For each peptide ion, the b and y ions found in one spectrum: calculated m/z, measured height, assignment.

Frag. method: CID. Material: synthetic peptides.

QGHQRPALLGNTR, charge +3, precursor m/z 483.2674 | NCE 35
162.077	1	b3++
175.119	6	y1
186.087	2	b2
224.119	12	y4++
226.106	3	b4++
276.167	2	y2
280.661	6	y5++
304.157	3	b5++
323.146	8	b3
337.203	8	y6++
352.683	2	b6++
388.202	5	b7++
390.210	10	y3
421.248	7	y8++
444.744	28	b8++
447.231	62	y4
451.205	31	b4
499.299	60	y9++
501.286	17	b9++
560.315	43	y5
563.328	63	y10++
586.818	4	b11++
607.306	6	b5
631.857	100	y11++
637.342	6	b12++
660.368	12	y12++
673.399	13	y6
704.359	2	b6
744.436	3	y7
775.396	1	b7
841.489	13	y8
888.480	1	b8

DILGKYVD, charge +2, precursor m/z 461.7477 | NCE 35
134.045	3	y1
229.118	38	b2
233.113	1	y2
262.639	1	y4++
264.163	1	b5++
291.150	1	y5++
342.202	16	b3
345.695	1	b6++
347.692	8	y6++
395.229	3	b7++
396.177	3	y3
399.224	1	b4
404.234	1	y7++
524.271	1	y4
527.319	2	b5
581.293	43	y5
690.382	4	b6
694.377	100	y6
789.451	29	b7
807.461	1	y7

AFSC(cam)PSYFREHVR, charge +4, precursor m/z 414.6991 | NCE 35
175.119	1	y1
180.768	1	y4+++
206.127	1	y3++
219.113	24	b2
270.648	1	y4++
274.187	1	y2
281.824	1	y6+++
306.145	1	b3
336.179	6	y7+++
348.699	2	y5++
365.189	1	y8+++
397.540	23	y9+++
422.233	10	y6++
450.884	9	y10+++
461.536	1	b11+++
466.175	1	b4
503.764	20	y7++
540.289	1	y4
547.281	5	y8++
558.750	1	b9++
563.228	1	b5
595.807	100	y9++
623.271	1	b10++
650.260	1	b6
675.822	3	y10++
691.801	1	b11++
696.390	1	y5
719.338	1	y11++
741.335	1	b12++
813.324	1	b7
843.458	1	y6
1116.493	1	b9

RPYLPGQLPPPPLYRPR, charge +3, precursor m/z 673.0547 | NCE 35
209.116	1	b3++
214.640	1	y3++
254.161	1	b2
272.172	1	y2
296.172	1	y4++
314.184	1	b5++
342.695	1	b6++
352.714	1	y5++
401.240	4	y6++
406.724	6	b7++
417.224	1	b3
428.273	1	y3
449.767	20	y7++
463.266	9	b8++
498.293	17	y8++
511.793	11	b9++
530.309	8	b4
546.819	100	y9++
560.319	4	b10++
591.336	2	y4
603.361	5	y10++
608.846	3	b11++
627.361	3	b5
657.372	2	b12++
667.391	8	y11++
684.383	2	b6
695.901	1	y12++
704.420	1	y5
795.446	2	b14++
801.473	13	y6
812.441	23	b7
882.501	3	y15++
898.526	33	y7
925.525	61	b8
995.578	24	y8
1022.578	2	b9
1092.631	13	y9
1119.631	1	b10
1205.715	1	y10
1216.684	1	b11
1333.774	1	y11
1390.795	1	y12
1487.848	1	y13
1763.995	1	y15